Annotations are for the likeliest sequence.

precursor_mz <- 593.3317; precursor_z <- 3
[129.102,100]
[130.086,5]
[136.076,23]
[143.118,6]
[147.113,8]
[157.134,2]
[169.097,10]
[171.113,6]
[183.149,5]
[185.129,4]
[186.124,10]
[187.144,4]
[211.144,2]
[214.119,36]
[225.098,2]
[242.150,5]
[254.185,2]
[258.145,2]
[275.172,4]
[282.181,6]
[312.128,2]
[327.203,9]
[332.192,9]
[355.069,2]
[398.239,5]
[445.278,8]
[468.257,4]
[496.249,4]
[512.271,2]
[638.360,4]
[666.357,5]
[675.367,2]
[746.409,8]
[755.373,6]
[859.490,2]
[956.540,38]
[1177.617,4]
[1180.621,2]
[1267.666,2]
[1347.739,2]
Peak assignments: [(147.113, "y1"), (275.172, "y2"), (332.192, "y3"), (445.278, "y4"), (675.367, "y6"), (746.409, "y7"), (859.490, "y8"), (956.540, "y9"), (1180.621, "y11"), (1267.666, "y12"), (214.119, "b2"), (327.203, "b3"), (398.239, "b4"), (130.086, "y1-NH3"), (258.145, "y2-NH3"), (129.102, "a1"), (186.124, "a2"), (143.118, "int GL-CO"), (157.134, "int LA-CO"), (171.113, "int GL"), (183.149, "int PL-CO"), (185.129, "int LA"), (211.144, "int PL"), (225.098, "int SH"), (242.150, "int GLA"), (282.181, "int PLA"), (312.128, "int SSH"), (512.271, "int PLATE")]
Assignment: [Carbamidomethyl]-VGLALSSHPLATEIGQK
Assignment confidence: likely

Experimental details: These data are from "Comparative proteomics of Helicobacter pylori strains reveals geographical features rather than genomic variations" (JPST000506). Recorded for this sample: organism: Helicobacter pylori. Digested with trypsin.